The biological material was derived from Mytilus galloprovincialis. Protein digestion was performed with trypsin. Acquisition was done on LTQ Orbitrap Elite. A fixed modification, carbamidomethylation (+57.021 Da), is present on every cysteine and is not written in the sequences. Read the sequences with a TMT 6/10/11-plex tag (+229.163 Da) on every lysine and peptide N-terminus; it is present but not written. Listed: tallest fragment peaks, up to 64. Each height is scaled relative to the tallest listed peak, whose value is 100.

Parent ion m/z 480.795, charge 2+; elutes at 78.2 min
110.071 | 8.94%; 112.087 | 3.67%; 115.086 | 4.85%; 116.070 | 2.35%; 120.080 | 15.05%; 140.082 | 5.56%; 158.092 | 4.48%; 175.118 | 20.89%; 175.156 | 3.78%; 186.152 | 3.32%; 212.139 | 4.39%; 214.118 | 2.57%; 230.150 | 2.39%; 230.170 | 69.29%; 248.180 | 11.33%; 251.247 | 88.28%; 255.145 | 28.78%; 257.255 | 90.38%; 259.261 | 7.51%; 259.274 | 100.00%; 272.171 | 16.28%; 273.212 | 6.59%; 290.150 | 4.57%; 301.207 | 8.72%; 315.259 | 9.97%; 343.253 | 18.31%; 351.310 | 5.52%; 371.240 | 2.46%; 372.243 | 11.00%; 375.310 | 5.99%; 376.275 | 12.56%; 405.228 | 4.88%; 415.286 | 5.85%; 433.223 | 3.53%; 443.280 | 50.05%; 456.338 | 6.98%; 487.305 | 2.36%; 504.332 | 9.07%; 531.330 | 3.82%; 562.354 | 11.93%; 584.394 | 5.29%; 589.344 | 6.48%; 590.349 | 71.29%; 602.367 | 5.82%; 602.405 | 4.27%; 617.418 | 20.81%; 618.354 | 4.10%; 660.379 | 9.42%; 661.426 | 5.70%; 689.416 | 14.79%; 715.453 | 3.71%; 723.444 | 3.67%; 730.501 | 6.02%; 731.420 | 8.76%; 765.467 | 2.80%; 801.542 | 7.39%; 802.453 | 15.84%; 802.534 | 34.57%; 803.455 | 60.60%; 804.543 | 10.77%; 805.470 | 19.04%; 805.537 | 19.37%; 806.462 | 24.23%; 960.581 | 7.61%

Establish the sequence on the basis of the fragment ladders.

Converting the precursor at m/z 480.795 (2+) to neutral mass gives 959.575 Da.

y series, C-terminal end first, starting from the mass of water plus a proton (19.018):
y1 175.118: +156.100 = R
y2 272.171: +97.053 = P
y3 371.240: +99.069 = V
y5 589.344: +218.104 = tentatively A + F, order unknown
y6 660.379: +71.035 = A
How far from the last y ion to MH+? 300.20 = A with the terminal +229.16

With a proton (1.007) as the starting point, the b ladder from the N-terminus reads:
b1 301.207: +300.200 = A with the terminal +229.16
b2 372.243: +71.036 = A
b3 443.280: +71.037 = A
b4 590.349: +147.069 = F
b5 689.416: +99.067 = V
Interval from the last b ion to the full peptide (MH+ less H2O): 253.16 = tentatively P + R, order unknown

Spectrum assigned to AAAFVPR (calc. 959.576 Da).

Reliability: almost certain, 99%
Annotated peaks: 175.118 y1, 272.171 y2, 371.240 y3, 589.344 y5, 660.379 y6, 301.207 b1, 372.243 b2, 443.280 b3, 590.349 b4, 689.416 b5, 158.092 y1-NH3, 255.145 y2-NH3, 273.212 a1, 415.286 a3, 562.354 a4, 661.426 a5, 960.581 parent, 290.150 internal-AAF, 112.087 immonium R-NH3, 120.080 immonium F, 230.170 intact tag